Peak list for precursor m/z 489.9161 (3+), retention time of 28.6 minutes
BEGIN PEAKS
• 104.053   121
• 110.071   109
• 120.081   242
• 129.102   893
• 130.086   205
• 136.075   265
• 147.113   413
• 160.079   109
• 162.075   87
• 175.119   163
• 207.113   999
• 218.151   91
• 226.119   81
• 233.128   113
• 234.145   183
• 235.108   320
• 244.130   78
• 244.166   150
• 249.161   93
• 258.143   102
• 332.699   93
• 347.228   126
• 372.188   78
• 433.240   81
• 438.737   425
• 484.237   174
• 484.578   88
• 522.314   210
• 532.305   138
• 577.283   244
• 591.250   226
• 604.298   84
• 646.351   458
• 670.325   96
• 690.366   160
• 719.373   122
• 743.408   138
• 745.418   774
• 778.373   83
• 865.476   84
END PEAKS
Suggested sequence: KDQYDKIDDLSK
Chance of being right: 99%
Mods: none
Precursor mass error: +0.8 ppm
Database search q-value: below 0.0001
Peak annotations: 129.102 y1-H2O, 130.086 y1-NH3, 136.075 Imm-Y, 147.113 y1, 226.119 b2-H2O, 234.145 y2, 244.130 b2, 347.228 y3, 372.188 b3, 484.237 p-NH3+++, 577.283 y5, 604.298 y10-NH3++, 670.325 y11++, 690.366 y6, 778.373 b6

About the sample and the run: Sample source (organism): Maribacter sp. MAR_2009_72. Experimental condition: strain: MAR_2009_72 (DSM 29384); material: cells; medium: HaHa_100V with 0.3 g/L casamino acids; treatment: galactose; dose: 2 g/L; time: harvest at OD600 0.25. Protein digestion was performed with trypsin. These are HCD spectra acquired on Q Exactive HF.